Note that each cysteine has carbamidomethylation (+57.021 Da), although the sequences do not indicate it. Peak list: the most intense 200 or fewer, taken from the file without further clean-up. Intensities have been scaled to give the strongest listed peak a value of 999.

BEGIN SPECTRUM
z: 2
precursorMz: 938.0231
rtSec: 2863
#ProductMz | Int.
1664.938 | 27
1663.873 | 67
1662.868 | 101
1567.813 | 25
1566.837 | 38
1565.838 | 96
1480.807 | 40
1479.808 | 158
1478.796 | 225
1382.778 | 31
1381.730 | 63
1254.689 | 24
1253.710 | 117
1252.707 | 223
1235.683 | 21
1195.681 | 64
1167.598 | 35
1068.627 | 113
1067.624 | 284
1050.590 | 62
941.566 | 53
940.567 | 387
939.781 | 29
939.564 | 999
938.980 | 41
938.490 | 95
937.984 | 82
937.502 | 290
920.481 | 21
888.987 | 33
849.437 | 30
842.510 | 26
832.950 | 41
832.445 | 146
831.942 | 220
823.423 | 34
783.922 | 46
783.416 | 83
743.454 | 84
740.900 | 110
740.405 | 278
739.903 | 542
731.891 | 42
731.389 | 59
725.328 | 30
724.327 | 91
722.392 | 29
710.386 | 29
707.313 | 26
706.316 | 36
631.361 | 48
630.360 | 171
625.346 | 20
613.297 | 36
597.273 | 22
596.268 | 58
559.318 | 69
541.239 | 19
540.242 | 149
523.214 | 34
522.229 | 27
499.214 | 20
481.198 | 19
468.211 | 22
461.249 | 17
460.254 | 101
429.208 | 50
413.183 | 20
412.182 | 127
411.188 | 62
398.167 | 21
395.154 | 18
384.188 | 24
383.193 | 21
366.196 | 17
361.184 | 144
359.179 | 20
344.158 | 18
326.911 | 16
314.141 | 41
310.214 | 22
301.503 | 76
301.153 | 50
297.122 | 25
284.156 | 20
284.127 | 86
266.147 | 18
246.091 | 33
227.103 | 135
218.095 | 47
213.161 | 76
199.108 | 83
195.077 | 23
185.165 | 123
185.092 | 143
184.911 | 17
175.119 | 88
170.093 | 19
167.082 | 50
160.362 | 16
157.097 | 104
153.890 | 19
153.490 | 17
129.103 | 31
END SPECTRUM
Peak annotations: 175.119 [y(1)], 361.184 [y(3)], 460.254 [y(4)], 559.318 [y(5)], 630.360 [y(6)], 743.454 [y(7)], 842.510 [y(8)], 1067.624 [y(10)], 1195.681 [y(11)], 1252.707 [y(12)], 1381.730 [y(13)], 1478.796 [y(14)], 739.903 [y(14)(2+)], 1565.838 [y(15)], 783.416 [y(15)(2+)], 1662.868 [y(16)], 831.942 [y(16)(2+)], 213.161 [b(2)], 310.214 [b(3)], 344.158 [y(3)-NH3], 1050.590 [y(10)-NH3], 1235.683 [y(12)-NH3], 731.389 [y(14)-NH3(2+)], 823.423 [y(16)-NH3(2+)], 185.165 [a(2)], 129.103 [int VG-CO], 157.097 [int VG], 167.082 [int PS-H2O], 185.092 [int PS], 199.108 [int PE-CO], 227.103 [int PE], 284.127 [int PEG], 411.188 [int PSPE], 412.182 [int PEGQ], 468.211 [int PSPEG], 540.242 [int PEGQQ], 596.268 [int PSPEGQ], 413.183 [int PEGQ iso1], 597.273 [int PSPEGQ iso1], 631.361 [y(6) iso1], 731.891 [y(14)-NH3(2+) iso1], 740.405 [y(14)(2+) iso1], 783.922 [y(15)(2+) iso1], 832.445 [y(16)(2+) iso1], 832.950 [y(16)(2+) iso2], 1068.627 [y(10) iso1], 1253.710 [y(12) iso1], 1479.808 [y(14) iso1], 1480.807 [y(14) iso2], 1566.837 [y(15) iso1], 1663.873 [y(16) iso1]
Match: VLPSPEGQQPVIAVVGER
Chance of being right: 99%
Modified residues: none | Calculated mass: 1874.0262 Da | Intensity explained: 61% | Bond coverage: 14 of 17 | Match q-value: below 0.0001

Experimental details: Sample species: Streptomyces peucetius subsp. caesius. The digest was prepared with trypsin. Data were collected with HCD fragmentation on Q Exactive HF.